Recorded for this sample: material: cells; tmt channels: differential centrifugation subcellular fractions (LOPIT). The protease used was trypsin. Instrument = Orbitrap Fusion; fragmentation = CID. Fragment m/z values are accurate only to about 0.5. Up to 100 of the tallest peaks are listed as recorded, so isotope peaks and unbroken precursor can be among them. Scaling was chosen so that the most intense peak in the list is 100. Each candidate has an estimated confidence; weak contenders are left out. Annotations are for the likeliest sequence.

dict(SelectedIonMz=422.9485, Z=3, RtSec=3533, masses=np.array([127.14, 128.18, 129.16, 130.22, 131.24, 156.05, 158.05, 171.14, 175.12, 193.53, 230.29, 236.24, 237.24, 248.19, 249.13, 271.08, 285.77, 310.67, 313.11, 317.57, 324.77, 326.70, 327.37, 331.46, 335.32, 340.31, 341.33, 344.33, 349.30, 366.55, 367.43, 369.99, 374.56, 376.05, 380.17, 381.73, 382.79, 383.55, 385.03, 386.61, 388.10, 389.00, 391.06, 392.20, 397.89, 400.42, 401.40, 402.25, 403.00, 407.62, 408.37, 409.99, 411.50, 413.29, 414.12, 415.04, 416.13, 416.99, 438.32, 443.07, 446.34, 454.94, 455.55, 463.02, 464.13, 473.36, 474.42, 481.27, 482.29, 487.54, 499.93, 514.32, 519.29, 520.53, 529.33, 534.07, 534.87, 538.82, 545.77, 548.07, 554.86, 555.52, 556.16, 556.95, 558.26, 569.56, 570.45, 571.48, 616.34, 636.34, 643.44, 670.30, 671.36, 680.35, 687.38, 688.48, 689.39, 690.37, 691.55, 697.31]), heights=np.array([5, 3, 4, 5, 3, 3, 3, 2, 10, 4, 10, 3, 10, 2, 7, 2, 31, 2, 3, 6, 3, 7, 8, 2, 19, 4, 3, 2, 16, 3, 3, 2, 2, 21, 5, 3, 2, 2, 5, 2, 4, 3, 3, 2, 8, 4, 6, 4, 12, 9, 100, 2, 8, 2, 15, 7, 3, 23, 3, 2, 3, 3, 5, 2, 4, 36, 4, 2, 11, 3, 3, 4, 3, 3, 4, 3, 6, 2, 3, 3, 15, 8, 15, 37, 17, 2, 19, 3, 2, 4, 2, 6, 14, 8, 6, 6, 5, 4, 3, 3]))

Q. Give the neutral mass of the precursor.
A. The calculation (m/z − 1.00728) × 3 returns 1265.824 Da.

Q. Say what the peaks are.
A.
mz,ion
473.36,y2 +PK(tmt)
237.24,y2++
570.45,y3 +P
285.77,y3++
671.36,y4 +T
349.30,b4++
482.29,b2-NH3
376.05,y1 or y5-H2O++
416.99,precursor-H2O+++
474.42,y2 isotope
571.48,y3 isotope

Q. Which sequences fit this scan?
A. (tmt)-RLPTPPK(tmt)
Match confidence: 0.98
Competing matches: n/a

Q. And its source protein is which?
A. Large subunit ribosomal protein L21e (PAPYR_6954, A0ABQ8ULE5), residues 75 to 81.

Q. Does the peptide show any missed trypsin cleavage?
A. The chain stayed uncut after R1, which makes 1.

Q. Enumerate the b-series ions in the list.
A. b4.